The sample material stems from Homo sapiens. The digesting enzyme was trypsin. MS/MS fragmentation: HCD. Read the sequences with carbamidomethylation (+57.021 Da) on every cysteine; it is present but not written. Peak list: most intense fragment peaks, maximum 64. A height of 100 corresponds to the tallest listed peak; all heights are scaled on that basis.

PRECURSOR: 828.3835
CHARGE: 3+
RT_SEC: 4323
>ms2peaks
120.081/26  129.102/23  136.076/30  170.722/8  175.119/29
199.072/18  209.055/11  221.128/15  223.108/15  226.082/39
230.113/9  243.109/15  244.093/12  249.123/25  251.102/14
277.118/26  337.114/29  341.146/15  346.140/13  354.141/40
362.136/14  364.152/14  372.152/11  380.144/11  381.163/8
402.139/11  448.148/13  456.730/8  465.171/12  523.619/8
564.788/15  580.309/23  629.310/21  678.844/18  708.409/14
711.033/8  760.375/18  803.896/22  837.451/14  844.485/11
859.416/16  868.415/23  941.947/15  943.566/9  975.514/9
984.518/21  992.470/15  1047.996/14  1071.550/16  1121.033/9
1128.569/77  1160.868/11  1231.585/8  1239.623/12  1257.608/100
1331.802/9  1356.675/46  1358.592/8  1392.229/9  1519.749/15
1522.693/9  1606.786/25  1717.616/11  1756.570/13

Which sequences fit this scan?
ENQQTFESYVEGSFEKYLER
Assignment confidence: almost certain, 99%

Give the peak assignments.
  120.081 imm. F
  136.076 imm. Y
  175.119 y1+
  221.128 TF-CO internal
  223.108 SY-CO internal
  226.082 b2-H2O+
  230.113 QT internal
  243.109 NQ internal
  244.093 b2+
  249.123 TF internal
  251.102 SY internal
  277.118 FE internal
  346.140 FES-H2O internal
  354.141 b3-H2O+
  362.136 ESY-H2O internal
  364.152 FES internal
  372.152 b3+
  380.144 ESY internal
  564.788 y9++
  580.309 y4+
  629.310 y10++
  678.844 y11++
  708.409 y5+
  760.375 y12++
  803.896 y13++
  837.451 y6+
  859.416 y14-H2O++
  868.415 y14++
  941.947 y15++
  984.518 y7+
  992.470 y16++
  1047.996 y17-NH3++
  1071.550 y8+
  1128.569 y9+
  1257.608 y10+
  1356.675 y11+
  1519.749 y12+
  1606.786 y13+

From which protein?
UDP-N-acetylglucosamine transferase subunit ALG13 (ALG13, Q9NP73), residues 271 to 290.

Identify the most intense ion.
That's y10+ at m/z 1257.608, in other words the last 10 residues (EGSFEKYLER), charge 1+.

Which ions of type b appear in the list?
b2 and b3.